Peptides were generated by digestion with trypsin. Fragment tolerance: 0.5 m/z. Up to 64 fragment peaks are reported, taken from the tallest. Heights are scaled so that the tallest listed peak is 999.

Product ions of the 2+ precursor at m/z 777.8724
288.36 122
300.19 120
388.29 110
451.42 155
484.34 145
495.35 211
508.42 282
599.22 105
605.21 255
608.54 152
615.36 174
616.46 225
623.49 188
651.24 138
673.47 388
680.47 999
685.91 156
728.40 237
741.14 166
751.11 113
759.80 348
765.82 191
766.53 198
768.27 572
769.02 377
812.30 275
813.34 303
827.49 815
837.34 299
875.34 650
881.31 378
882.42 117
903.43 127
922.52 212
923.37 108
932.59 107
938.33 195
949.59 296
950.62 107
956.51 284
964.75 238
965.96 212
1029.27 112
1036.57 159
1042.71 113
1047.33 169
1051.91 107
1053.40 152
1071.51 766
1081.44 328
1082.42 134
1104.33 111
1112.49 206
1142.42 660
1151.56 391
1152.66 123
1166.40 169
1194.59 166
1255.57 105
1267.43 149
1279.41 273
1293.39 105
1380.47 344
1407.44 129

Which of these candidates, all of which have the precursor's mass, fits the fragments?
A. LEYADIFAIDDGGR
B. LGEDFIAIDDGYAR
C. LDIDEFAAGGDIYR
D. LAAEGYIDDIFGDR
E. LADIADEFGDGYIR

The answer is E, LADIADEFGDGYIR. b and y ions matched to peaks: 4 for A, 3 for B, 8 for C, 5 for D and 21 for E.

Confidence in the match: 0.99
Fragment assignments:
y2+	288.36
b3+	300.19
y3+	451.42
b5+	484.34
y4+	508.42
b6+	599.22
y5+	623.49
y6+	680.47
y12++	685.91
b7+	728.40
y7+	827.49
b8+	875.34
b9+	932.59
y8+	956.51
b10+	1047.33
y9+	1071.51
y10+	1142.42
y11+	1255.57
b12+	1267.43
b13+	1380.47